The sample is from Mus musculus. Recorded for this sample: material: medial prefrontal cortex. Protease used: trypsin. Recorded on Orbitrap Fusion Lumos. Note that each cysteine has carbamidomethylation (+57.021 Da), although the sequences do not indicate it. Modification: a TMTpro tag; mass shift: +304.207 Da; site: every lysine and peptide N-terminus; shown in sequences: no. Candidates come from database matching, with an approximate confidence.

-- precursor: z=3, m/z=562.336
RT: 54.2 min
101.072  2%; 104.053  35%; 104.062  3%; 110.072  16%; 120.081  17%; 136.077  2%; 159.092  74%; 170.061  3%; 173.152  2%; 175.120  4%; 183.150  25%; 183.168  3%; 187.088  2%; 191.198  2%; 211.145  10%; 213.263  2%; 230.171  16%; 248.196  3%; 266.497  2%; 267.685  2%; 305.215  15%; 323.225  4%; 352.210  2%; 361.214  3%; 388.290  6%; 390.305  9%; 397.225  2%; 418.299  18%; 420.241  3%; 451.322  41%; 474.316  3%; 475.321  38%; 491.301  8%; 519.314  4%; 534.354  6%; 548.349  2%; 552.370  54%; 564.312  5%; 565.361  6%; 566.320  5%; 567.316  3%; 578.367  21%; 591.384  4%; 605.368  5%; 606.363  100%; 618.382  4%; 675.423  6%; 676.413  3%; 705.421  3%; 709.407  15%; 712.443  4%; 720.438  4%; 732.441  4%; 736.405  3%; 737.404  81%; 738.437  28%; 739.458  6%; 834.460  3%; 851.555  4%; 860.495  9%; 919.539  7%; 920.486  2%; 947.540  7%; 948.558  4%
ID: LGMMPLWTK
Assignment confidence: 0.99
PTMs: only the fixed ones | Chemical formula: C66[13C]14H131N13[15N]4O17S2 | Theoretical neutral mass: 1683.9701 Da | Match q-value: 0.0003 | Protein's organism: Mus musculus | Neutral mass: 1683.986 Da
Fragment ions: M immonium = 104.053, W immonium = 159.092, internal PL-CO = 183.150, internal PL = 211.145, y2-H2O^2+ = 267.685, whole tag = 305.215, y3-NH3^2+ = 361.214, a1 = 390.305, internal PLW = 397.225, b1 = 418.299, y1 = 451.322, b2 = 475.321, y2-H2O = 534.354, y2 = 552.370, a3 = 578.367, b3 = 606.363, a4 = 709.407, y3-H2O = 720.438, b4 = 737.404, b5 = 834.460, b6 = 947.540